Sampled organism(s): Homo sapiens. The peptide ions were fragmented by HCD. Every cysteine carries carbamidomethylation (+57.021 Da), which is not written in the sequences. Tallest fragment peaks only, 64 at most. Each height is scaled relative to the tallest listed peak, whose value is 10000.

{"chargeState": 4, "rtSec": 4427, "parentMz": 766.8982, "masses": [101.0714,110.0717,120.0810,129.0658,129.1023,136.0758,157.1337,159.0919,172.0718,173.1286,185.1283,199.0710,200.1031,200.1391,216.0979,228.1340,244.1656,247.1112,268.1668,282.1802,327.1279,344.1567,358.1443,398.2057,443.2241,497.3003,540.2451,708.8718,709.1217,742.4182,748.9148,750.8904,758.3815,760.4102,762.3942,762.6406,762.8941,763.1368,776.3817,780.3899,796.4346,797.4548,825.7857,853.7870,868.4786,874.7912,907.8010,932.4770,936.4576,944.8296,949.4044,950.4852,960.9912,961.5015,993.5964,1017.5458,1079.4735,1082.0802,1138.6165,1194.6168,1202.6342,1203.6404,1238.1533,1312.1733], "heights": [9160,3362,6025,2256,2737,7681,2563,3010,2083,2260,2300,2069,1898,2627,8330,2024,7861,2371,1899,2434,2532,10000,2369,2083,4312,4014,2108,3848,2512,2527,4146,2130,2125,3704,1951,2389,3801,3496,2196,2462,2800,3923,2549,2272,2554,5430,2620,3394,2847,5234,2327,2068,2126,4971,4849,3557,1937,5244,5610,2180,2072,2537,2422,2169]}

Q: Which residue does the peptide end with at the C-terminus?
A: K, lysine.

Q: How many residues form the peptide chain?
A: The peptide is 26 residues long.

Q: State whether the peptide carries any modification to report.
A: Yes. The peptide carries the following: oxidation on M5.

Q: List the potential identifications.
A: TNQVM[Oxidation]AQIELWTHPDKYPVGVHFLPK
Probability correct: 99%
Also possible: none in contention

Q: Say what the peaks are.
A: b3 (344.1567); imm(Q) (101.0714); b2 (216.0979); y2 (244.1656); imm(Y) (136.0758); imm(F) (120.0810); y19^2 (1138.6165); y22^3 (874.7912); y18^2 (1082.0802); y9 (993.5964); b4 (443.2241); y13^2 (748.9148); y9^2 (497.3003); y7 (797.4548); precursor-17^4 isotope (762.8941); y17^2 (1017.5458); imm(H) (110.0717); imm(W) (159.0919); y1-18 (129.1023); int QV-28 (200.1391); y23^3 (907.8010); y21^3 (825.7857); b3-17 (327.1279); y21^2 (1238.1533); precursor-17^4 (762.6406); int VM[Oxidation] (247.1112); b13-17^2 (776.3817); y16^2 (960.9912); y20^2 (1202.6342); b2-17 (199.0710); y24^3 (950.4852); int QV (228.1340); precursor-18^4 (762.3942); int AQ (200.1031)

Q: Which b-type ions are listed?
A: b2, b3 and b4.

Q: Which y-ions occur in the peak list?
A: y2, y7, y9, y13, y16, y17, y18, y19, y20, y21, y22, y23 and y24.